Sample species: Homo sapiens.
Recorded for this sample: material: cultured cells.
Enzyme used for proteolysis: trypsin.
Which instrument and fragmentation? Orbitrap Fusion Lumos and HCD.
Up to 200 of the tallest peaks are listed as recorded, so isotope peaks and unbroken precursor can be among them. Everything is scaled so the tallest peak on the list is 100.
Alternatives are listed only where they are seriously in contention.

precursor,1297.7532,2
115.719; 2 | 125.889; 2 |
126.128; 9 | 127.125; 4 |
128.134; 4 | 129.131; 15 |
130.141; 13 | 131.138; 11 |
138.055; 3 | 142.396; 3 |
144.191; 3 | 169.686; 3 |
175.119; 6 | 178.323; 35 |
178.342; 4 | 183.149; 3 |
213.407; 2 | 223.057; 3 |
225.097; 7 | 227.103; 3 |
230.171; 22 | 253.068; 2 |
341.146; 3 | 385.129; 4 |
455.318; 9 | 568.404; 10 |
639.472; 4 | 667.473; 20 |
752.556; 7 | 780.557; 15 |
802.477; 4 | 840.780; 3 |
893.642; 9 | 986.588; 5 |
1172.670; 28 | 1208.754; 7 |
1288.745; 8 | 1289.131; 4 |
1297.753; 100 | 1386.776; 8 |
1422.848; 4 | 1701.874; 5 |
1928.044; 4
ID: K[TMT6plex]PLVIIAEDVDGEALSTLVLNR
Posterior probability: 90%
Modifications: a TMT 6/10/11-plex tag on K1
Precursor mass error: +1.0 ppm
Explained intensity: 75%
Cleavages seen: 9 of 21
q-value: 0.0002
Taxon: Homo sapiens
Order not fixed by the main ion series: K1-P2, A7-D9, V10-D11, G12-L15, S16-N21
Fragment ions:
* 126.13 = tag reporter
* 127.13 = tag reporter
* 128.13 = tag reporter
* 129.13 = tag reporter
* 130.14 = tag reporter
* 131.14 = tag reporter
* 175.12 = y1+
* 230.17 = cleaved tag
* 455.32 = b2+
* 568.40 = b3+
* 667.47 = b4+
* 780.56 = b5+
* 802.48 = y7+
* 893.64 = b6+
* 1172.67 = y11+
* 1208.75 = b9+
* 1288.75 = p-H2O++
* 1297.75 = p++
* 1386.78 = y13+
* 1422.85 = b11+
* 1701.87 = y16+
* 1928.04 = y18+